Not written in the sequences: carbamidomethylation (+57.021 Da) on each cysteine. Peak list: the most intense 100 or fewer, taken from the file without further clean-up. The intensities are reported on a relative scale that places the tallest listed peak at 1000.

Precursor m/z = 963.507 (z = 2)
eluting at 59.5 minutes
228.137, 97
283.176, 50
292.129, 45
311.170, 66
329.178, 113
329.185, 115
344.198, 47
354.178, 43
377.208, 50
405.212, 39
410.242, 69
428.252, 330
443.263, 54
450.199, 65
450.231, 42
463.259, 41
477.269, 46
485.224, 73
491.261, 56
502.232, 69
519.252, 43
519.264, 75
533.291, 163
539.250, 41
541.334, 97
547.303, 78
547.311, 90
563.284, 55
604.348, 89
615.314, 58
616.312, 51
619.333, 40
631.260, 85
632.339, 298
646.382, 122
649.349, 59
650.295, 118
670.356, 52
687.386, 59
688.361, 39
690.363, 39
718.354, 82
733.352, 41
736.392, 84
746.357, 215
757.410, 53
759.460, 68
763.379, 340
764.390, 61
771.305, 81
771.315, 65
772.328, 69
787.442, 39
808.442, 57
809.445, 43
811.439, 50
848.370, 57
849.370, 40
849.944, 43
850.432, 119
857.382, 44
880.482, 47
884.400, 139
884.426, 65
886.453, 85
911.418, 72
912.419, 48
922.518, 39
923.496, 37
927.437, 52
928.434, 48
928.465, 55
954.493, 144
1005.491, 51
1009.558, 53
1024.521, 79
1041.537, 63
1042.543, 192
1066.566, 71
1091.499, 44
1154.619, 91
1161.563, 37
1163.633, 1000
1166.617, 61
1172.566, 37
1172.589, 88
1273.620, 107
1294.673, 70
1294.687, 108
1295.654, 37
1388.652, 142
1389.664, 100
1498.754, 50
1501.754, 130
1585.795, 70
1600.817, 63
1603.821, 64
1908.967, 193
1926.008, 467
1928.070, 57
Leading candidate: INLSGFMPGSYIVAVETK
Certainty: 99%
Modified residues: none | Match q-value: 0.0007 | From protein: T9SS C-terminal target domain-containing protein (D1632_17685, A0A3M7L5X6) | Position in protein: 250-267 | Precursor neutral mass: 1924.999 Da | Specificity: one end was not made by the enzyme | Residues whose order the peaks leave open: I1-N2, G5-F6, A14-V15, E16-K18
Marked peaks:
b2	228.137
int. SGF	292.129
y3	377.208
int. LSGF	405.212
b4-H2O	410.242
b4	428.252
int. SYIV	463.259
y5	547.311
a6	604.348
b6-NH3	615.314
b6	632.339
y6	646.382
b7-NH3	746.357
y7	759.460
b7	763.379
y16²⁺	849.944
y8	922.518
prec-H2O²⁺	954.493
y9	1009.558
y10	1066.566
y11	1163.633
y12	1294.673
y14	1498.754
y15	1585.795
prec	1926.008

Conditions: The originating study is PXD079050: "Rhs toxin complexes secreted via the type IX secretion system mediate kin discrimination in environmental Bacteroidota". In terms of species, the sample is from Chryseobacterium nematophagum. Sample conditions: material: culture supernatant (secreted proteins); genotype: wild type; time: overnight culture; extract: TCA precipitation. Protease for the digest: trypsin. Acquisition was done on timsTOF HT.